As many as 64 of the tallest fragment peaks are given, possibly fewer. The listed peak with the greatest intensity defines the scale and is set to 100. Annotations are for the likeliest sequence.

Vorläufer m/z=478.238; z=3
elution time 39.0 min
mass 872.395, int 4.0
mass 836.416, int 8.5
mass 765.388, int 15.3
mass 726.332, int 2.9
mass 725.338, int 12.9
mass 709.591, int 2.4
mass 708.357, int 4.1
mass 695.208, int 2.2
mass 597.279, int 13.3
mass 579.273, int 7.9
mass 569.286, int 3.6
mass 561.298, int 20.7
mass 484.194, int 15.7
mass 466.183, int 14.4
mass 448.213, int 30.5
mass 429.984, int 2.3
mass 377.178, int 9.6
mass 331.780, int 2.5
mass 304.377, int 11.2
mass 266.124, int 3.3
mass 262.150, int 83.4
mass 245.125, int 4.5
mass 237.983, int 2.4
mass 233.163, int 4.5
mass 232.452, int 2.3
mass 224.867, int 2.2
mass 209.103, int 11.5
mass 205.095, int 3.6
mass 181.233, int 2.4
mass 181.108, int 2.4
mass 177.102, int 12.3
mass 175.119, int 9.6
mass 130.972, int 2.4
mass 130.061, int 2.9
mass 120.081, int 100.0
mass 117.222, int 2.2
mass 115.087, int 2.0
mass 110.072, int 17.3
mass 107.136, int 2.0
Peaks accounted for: y1 = 175.119 | y2 = 262.150 | y3 = 377.178 | y4 = 448.213 | y5 = 561.298 | y7 = 765.388 | y8 = 836.416 | b2 = 209.103 | b3 = 266.124 | b5 = 484.194 | b6 = 597.279 | b8 = 725.338 | y2-NH3 = 245.125 | b5-H2O = 466.183 | b6-H2O = 579.273 | a2 = 181.108 | a6 = 569.286 | int GF-CO = 177.102 | int GF = 205.095 | imm H = 110.072 | imm F = 120.081
Matches:
* HAGMSIAGFLADSR	0.99
Elemental formula: C61H97N19O19S | Calculated mass: 1431.6929 Da | Explained intensity: 88% | Residues whose order the peaks leave open: H1-A2, M4-S5

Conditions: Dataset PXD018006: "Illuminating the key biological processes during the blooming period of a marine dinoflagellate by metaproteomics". The sample analysed here came from Prorocentrum donghaiense. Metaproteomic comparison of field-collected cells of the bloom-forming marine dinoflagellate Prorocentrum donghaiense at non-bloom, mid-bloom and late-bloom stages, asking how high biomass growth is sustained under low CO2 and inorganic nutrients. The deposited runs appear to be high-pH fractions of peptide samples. Protein digestion was performed with trypsin. Instrument: Q Exactive HF (fragmentation by HCD).